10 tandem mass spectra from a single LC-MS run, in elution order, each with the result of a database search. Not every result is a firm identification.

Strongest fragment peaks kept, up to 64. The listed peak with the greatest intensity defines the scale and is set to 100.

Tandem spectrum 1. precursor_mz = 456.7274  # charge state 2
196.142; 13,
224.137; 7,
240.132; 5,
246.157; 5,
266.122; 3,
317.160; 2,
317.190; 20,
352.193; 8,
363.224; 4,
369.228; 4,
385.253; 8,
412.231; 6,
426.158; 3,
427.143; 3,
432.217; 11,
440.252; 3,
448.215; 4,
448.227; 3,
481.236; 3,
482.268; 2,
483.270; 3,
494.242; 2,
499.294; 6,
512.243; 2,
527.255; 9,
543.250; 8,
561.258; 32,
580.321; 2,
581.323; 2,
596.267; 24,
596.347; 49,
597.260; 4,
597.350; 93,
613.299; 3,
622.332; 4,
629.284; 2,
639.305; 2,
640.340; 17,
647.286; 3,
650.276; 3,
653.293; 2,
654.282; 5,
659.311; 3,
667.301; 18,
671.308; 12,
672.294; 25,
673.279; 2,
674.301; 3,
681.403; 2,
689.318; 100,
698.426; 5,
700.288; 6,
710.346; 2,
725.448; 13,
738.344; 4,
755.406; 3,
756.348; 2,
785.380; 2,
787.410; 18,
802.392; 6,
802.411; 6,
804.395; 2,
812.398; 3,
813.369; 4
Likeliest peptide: unknown
Neutral mass: 911.440 Da

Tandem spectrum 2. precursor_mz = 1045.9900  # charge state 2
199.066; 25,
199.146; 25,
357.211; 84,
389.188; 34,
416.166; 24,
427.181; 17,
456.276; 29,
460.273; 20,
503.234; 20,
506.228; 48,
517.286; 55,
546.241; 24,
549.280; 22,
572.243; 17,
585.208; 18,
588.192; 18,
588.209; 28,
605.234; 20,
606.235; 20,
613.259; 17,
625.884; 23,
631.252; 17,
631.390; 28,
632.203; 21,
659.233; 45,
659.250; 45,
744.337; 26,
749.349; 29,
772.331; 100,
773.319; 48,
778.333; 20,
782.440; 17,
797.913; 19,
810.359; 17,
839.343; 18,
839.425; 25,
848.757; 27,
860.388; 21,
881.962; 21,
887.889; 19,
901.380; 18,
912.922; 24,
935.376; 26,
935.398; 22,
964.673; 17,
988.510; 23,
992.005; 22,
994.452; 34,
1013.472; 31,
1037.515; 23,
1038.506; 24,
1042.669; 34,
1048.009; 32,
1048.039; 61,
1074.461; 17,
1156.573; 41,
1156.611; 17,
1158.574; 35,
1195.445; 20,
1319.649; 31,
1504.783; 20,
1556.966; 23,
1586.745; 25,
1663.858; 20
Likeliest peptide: HIDC(triox)AAIYGNEPEIGEALK
Confidence: long shot, 30%
Other contenders: something unlisted (likely, 70%)
Neutral mass: 2089.965 Da
Assigned peaks: {"460.273": "y4", "1156.573": "y11", "1319.649": "y12", "588.209": "b5", "659.250": "b6", "772.331": "b7", "935.398": "b8", "631.252": "a6", "744.337": "a7"}

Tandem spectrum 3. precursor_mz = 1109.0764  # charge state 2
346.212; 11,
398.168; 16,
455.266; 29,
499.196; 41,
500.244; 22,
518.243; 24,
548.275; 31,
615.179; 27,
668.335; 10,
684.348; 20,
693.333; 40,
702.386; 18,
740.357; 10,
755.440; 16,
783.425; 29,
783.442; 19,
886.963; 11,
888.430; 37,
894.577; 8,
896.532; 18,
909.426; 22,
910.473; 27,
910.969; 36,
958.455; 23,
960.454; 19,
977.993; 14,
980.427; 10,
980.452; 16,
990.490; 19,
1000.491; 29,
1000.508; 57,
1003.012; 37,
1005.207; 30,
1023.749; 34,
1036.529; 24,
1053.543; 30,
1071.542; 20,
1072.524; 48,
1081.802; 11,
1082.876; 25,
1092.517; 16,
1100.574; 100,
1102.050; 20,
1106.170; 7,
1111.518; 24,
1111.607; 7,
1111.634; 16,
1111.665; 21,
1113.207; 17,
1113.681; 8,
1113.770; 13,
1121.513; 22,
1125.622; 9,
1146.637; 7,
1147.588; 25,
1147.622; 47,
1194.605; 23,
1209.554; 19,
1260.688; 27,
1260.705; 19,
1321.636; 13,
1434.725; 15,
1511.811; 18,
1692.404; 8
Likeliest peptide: LVGQGASAVLLDLPNSGGEAQAK, carrying a sodium ion in place of a proton (+21.982 Da) at an undetermined site
Confidence: toss-up, 40%
Other contenders: something unlisted (toss-up, 60%)
Neutral mass: 2216.138 Da
Assigned peaks: {"346.212": "y3", "958.455": "y10", "1071.542": "y11", "1321.636": "y13", "1434.725": "y14", "910.473": "y19++", "1003.012": "y21++", "455.266": "b5", "783.442": "b9", "896.532": "b10", "1146.637": "b12", "1053.543": "y11-H2O", "1100.574": "prec-NH3++", "910.969": "y19++ isotope"}

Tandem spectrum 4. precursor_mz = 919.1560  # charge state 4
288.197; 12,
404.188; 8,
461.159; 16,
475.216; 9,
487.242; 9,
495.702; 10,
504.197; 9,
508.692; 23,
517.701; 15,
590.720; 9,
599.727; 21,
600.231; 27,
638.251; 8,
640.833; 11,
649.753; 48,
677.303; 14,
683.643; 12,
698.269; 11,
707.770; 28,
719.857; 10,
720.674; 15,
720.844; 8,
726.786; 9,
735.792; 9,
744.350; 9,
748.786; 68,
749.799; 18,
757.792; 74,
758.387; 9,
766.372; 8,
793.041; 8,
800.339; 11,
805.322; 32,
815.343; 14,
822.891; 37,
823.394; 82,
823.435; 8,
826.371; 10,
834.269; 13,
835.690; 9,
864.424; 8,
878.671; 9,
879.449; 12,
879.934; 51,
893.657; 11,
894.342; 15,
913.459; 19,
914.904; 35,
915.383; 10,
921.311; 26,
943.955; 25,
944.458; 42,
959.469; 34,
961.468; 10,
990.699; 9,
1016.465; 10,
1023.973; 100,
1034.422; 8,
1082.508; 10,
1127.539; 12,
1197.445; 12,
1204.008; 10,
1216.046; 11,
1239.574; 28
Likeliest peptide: C(cam)HC(cam)HQ(-nh3)QSLYTDTIC(cam)EINYSAIHPGLC(cam)EDLR
Confidence: long shot, 20%
Other contenders: C(cam)HC(cam)HQQ(-nh3)SLYTDTIC(cam)EINYSAIHPGLC(cam)EDLR (long shot, 20%); something unlisted (toss-up, 60%)
Too few site-determining ions to place the modification firmly.
Neutral mass: 3672.595 Da
Assigned peaks for the leading candidate: {"959.469": "y8", "640.833": "y11++", "822.891": "y14++", "879.449": "y15++", "943.955": "y16++", "1023.973": "y17++", "720.674": "y18+++", "826.371": "y21+++", "834.269": "b6", "921.311": "b7", "461.159": "b7++", "517.701": "b8++", "1197.445": "b9", "649.753": "b10++", "757.792": "b12++", "894.342": "b14++", "508.692": "b8-H2O++", "590.720": "b9-NH3++", "698.269": "b11-H2O++", "748.786": "b12-H2O++", "805.322": "b13-H2O++", "914.904": "prec-NH3++++", "944.458": "y16++ isotope"}

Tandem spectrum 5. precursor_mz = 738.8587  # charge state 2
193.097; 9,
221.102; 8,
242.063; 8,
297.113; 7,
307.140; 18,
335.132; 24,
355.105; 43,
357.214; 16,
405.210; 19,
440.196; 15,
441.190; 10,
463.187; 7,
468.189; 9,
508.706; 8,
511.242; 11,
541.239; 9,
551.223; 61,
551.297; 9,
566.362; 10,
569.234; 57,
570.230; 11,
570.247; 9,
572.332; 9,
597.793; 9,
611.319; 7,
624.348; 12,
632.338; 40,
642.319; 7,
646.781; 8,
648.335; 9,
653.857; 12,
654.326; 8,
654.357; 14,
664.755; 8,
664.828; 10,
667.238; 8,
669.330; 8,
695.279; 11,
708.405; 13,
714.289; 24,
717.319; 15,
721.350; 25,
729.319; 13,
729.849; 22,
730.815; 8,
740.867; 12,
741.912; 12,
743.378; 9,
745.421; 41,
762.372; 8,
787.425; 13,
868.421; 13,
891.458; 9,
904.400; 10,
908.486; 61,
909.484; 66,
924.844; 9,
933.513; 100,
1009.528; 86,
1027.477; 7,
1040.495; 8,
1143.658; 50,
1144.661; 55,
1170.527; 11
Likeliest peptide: C(cam)PN(-nh3)LTYLNLSGNK
Confidence: likely, 75%
Other contenders: something unlisted (long shot, 25%)
Neutral mass: 1475.703 Da
Assigned peaks: {"405.210": "y4", "632.338": "y6", "745.421": "y7", "908.486": "y8", "1009.528": "y9", "355.105": "b3", "468.189": "b4", "569.234": "b5", "891.458": "y8-NH3", "551.223": "b5-H2O", "714.289": "b6-H2O", "440.196": "a4", "541.239": "a5", "729.849": "prec-H2O++", "909.484": "y8 isotope"}

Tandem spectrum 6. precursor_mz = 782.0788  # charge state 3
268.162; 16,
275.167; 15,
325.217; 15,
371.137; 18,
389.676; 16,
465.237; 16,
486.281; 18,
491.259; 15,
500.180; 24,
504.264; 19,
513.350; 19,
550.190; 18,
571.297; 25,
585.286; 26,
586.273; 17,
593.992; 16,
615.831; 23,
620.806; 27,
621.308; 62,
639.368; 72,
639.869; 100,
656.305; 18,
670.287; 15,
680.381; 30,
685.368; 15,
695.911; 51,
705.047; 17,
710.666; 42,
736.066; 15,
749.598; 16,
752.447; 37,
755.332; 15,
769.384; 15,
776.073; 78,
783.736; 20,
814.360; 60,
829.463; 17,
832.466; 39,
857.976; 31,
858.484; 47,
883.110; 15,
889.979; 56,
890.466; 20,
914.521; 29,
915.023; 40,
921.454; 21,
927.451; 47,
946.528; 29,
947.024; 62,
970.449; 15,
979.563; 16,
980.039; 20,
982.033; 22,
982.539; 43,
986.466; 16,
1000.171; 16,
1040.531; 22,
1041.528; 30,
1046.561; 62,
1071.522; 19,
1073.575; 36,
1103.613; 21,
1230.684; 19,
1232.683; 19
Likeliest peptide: QAGMEIGWLKPVIGSQYPLEK
Confidence: very likely, 90%
Other contenders: none in contention
Modifications: none; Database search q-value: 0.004; Taxon: Homo sapiens; Neutral mass: 2343.215 Da; Stretches of unproven order: Q1-E5, W8-L9, P11-I13, G14-Y17, P18-K21
Assigned peaks: {"486.281": "y4", "921.454": "y8", "1230.684": "y11", "615.831": "y11++", "829.463": "y14++", "857.976": "y15++", "914.521": "y16++", "986.466": "b9", "371.137": "b4-NH3", "500.180": "b5-NH3", "670.287": "b7-NH3", "776.073": "prec-H2O+++", "858.484": "y15++ isotope", "915.023": "y16++ isotope"}

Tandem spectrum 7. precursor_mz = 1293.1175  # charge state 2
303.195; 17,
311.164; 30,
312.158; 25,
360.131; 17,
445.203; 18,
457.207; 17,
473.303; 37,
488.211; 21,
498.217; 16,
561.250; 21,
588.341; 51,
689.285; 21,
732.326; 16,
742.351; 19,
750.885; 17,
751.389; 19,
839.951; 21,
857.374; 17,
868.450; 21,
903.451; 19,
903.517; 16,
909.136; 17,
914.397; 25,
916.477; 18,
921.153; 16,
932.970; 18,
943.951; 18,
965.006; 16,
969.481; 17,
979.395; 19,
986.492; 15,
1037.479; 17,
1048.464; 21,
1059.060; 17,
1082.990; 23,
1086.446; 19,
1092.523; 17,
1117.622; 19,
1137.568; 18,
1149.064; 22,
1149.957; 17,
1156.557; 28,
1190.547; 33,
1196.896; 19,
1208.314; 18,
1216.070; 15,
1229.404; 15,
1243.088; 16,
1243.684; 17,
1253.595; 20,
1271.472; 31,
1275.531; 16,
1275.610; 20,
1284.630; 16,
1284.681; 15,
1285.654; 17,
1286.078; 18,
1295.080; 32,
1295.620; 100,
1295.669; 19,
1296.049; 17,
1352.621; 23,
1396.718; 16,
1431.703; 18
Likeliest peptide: AAEQGWVDGQLQLGSMYYN(deam)GIGVK
Confidence: toss-up, 60%
Other contenders: something unlisted (toss-up, 40%)
Neutral mass: 2584.220 Da
Assigned peaks: {"473.303": "y5", "588.341": "y6", "751.389": "y7", "457.207": "b5", "742.351": "b7", "857.374": "b8", "914.397": "b9", "1149.064": "y21-NH3++", "1284.630": "prec-NH3++"}

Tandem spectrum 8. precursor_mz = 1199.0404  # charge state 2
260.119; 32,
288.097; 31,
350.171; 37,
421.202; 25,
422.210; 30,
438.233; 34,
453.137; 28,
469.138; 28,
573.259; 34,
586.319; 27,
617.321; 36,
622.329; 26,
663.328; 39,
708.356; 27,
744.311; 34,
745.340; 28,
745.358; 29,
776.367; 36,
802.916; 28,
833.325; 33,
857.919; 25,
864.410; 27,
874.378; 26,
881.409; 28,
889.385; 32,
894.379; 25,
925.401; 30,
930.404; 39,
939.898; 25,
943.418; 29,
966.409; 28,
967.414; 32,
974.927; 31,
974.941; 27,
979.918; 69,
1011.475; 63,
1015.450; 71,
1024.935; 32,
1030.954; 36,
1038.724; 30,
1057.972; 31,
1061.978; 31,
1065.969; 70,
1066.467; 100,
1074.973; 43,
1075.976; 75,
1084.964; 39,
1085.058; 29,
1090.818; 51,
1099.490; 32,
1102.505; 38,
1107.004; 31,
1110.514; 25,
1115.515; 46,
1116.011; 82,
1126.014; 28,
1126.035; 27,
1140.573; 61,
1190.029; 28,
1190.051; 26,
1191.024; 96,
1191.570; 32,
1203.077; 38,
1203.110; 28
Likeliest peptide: YNYHLDSSGSYVFENTVATVM
Confidence: toss-up, 60%
Other contenders: something unlisted (toss-up, 40%)
Neutral mass: 2396.066 Da
Assigned peaks: {"350.171": "y3", "864.410": "y8", "1011.475": "y9", "1074.973": "b19++", "930.404": "b16-H2O++", "979.918": "b17-H2O++", "1015.450": "b18-H2O++", "1065.969": "b19-H2O++", "1066.467": "b19-NH3++", "1115.515": "b20-H2O++", "1116.011": "b20-NH3++", "1190.029": "prec-H2O++"}

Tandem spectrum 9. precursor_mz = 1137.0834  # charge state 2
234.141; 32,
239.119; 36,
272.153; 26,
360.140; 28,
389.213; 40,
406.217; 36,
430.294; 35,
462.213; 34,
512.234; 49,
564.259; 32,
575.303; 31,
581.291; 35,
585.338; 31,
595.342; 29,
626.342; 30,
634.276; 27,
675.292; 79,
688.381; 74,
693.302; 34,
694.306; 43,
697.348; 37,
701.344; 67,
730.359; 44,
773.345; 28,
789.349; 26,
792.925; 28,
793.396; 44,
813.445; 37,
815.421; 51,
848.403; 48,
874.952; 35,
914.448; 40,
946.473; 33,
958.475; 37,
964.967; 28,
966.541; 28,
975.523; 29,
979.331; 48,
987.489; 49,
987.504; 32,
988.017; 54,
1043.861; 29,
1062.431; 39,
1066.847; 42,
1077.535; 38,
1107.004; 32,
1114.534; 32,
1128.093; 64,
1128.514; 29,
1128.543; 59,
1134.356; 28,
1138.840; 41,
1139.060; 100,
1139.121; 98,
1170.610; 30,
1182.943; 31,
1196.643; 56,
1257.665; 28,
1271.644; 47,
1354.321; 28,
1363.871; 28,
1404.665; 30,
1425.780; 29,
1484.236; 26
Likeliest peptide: WIFQIC(cam)PATETIVENLKPN
Confidence: likely, 75%
Other contenders: something unlisted (long shot, 25%)
Neutral mass: 2272.152 Da
Assigned peaks: {"585.338": "y5", "813.445": "y7", "1257.665": "y11", "793.396": "y14++", "987.504": "y17++", "575.303": "b4", "688.381": "b5", "848.403": "b6", "697.348": "y6-NH3"}

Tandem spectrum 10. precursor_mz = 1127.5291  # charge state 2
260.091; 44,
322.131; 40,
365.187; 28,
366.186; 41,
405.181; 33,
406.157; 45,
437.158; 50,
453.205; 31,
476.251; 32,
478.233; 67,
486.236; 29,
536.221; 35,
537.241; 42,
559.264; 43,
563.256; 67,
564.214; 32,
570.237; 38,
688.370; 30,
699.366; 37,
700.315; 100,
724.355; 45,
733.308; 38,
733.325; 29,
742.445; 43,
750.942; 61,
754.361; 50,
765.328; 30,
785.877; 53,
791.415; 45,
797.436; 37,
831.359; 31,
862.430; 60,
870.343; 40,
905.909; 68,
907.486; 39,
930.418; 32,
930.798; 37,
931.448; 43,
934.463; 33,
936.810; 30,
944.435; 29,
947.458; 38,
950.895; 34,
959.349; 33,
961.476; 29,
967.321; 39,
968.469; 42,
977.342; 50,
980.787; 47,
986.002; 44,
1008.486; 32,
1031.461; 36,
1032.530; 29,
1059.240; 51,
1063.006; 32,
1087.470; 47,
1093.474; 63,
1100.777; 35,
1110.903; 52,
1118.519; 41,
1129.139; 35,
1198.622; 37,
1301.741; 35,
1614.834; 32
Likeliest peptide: YSAVDTNPLSLYVMHPFWN
Confidence: very likely, 90%
Other contenders: none in contention
Modifications: none; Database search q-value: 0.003; Taxon: Homo sapiens; Neutral mass: 2253.044 Da; Stretches of unproven order: Y1-A3, V4-D5, T6-L9, S10-L11, P16-F17, W18-N19
Assigned peaks: {"563.256": "y4", "700.315": "y5", "831.359": "y6", "930.418": "y7", "1093.474": "y8", "322.131": "b3", "536.221": "b5", "961.476": "b9", "968.469": "b17++", "733.308": "b7-H2O", "944.435": "b9-NH3", "1031.461": "b10-NH3", "1118.519": "prec-H2O++"}

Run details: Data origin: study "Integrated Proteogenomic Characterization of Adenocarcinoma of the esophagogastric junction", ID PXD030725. The material is from Homo sapiens. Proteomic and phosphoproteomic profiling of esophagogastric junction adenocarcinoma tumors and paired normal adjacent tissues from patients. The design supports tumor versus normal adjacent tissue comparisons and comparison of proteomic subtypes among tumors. Conditions of this sample: material: esophagogastric junction tissue. The peptides result from digestion with trypsin. Spectra were acquired on autoflex.